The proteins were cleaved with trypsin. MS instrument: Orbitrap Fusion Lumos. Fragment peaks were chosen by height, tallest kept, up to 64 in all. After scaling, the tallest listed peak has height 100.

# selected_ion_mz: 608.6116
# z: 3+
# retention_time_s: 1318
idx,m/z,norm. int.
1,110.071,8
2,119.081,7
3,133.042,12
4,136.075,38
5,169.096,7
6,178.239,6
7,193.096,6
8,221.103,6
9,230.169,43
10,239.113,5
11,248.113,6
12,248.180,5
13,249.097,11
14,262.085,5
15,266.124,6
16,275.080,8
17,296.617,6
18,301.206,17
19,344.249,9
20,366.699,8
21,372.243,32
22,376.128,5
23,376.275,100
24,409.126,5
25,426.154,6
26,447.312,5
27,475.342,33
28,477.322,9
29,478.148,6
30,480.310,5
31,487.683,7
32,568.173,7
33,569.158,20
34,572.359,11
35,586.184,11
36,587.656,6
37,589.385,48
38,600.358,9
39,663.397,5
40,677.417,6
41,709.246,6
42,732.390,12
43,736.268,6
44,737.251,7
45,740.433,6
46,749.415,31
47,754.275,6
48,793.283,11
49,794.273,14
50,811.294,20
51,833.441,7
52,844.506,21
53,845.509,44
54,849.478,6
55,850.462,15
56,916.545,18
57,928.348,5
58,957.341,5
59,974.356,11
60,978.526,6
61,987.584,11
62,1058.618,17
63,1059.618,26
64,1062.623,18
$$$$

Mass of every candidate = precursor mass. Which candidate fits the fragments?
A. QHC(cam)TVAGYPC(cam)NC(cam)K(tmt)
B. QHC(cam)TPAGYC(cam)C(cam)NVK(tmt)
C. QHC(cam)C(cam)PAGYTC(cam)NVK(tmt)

(C)

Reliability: very strong
Marked peaks:
Imm-H 110.07
Imm-C(cam) 133.04
Imm-Y 136.08
PA internal 169.10
intact tag 230.17
b2-18 248.11
b2-17 249.10
TC(cam) internal 262.09
b2 266.12
C(cam)N internal 275.08
y4-17(2+) 366.70
TC(cam)N internal 376.13
y1 376.28
b3-17 409.13
b3 426.15
y2 475.34
b8(2+) 487.68
b4-18 568.17
b4-17 569.16
y3-17 572.36
b4 586.18
y3 589.39
y4-17 732.39
b6-18 736.27
b6-17 737.25
y4 749.42
b6 754.28
b7-18 793.28
b7-17 794.27
b7 811.29
y5-17 833.44
y5 850.46
b8 974.36